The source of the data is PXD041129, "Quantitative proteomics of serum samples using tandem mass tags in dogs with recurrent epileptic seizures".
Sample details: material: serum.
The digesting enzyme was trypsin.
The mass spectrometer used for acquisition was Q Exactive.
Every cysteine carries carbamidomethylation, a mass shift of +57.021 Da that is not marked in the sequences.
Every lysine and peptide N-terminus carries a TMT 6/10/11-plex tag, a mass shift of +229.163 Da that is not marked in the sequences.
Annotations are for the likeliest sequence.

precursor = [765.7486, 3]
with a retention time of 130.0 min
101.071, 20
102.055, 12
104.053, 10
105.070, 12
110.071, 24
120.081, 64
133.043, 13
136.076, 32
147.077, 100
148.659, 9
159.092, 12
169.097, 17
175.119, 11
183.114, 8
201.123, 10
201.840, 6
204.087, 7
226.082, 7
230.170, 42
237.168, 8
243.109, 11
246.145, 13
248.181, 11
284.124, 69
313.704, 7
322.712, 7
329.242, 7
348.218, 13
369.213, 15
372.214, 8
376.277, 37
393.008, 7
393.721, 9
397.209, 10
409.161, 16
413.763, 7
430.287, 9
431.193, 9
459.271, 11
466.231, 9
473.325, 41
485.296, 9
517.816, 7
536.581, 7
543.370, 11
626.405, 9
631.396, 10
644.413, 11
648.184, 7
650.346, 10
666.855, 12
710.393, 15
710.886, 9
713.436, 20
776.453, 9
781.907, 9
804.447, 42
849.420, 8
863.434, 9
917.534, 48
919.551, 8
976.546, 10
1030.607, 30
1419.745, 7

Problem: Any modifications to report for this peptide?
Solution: Nope.

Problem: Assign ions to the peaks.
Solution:
ion	m/z
y1 +Q	147.08
y2 +V	246.15
b1 +V	329.24
b2 +T	430.29
b3 +L	543.37
b4 +T	644.41
b5 +C	804.45
b6 +L	917.53
b7 +I	1030.61
b4-18	626.41
a5	776.45
internal PAD	284.12
internal PADI	397.21
internal FPAD	431.19
imm Q	101.07
imm F	120.08
imm C(cam)	133.04
tag ion	230.17

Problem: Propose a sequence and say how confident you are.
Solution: {"VTLTCLIQNFFPADISVQ": 0.99}

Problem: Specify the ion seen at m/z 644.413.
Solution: m/z 644.413 = b4; the first 4 residues (VTLT), charge 1+.

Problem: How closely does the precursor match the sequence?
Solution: Error in ppm: +2.4 (calculated m/z 765.7467).

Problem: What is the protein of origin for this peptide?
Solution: Ig-like domain-containing protein (A0A8C0M3T0), residues 303 to 320; number of other genes with the same peptide: 3.